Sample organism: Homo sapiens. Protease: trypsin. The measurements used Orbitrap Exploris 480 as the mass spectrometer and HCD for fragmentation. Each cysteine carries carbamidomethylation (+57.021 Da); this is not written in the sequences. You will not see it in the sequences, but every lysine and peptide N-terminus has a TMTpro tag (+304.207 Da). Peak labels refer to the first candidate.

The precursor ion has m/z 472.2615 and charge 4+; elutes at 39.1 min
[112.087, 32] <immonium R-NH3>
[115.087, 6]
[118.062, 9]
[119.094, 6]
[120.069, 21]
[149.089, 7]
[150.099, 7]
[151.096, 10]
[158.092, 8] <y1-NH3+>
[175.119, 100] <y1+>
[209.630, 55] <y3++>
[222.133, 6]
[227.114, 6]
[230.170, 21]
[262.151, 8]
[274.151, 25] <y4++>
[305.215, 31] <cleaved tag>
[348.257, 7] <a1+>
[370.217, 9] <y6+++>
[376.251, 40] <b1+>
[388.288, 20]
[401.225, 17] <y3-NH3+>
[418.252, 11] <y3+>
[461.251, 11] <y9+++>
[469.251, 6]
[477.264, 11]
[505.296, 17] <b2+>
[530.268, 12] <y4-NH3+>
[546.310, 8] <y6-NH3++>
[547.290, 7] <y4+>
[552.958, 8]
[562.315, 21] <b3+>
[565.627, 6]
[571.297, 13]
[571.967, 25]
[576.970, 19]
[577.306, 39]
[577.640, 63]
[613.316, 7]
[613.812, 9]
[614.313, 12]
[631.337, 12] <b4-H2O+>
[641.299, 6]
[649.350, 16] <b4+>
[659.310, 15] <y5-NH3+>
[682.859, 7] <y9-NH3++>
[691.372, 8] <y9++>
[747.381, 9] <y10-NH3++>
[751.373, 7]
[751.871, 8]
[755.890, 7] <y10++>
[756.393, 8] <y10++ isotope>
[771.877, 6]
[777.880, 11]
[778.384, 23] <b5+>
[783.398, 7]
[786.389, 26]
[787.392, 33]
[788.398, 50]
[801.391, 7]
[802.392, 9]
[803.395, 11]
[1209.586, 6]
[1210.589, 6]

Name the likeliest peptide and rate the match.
{"AEGSEKEESRR": "very high"}

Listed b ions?
b1, b2, b3, b4 and b5.

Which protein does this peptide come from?
Leucine-rich repeat-containing protein 47 (LRRC47, Q8N1G4), residues 272 to 282.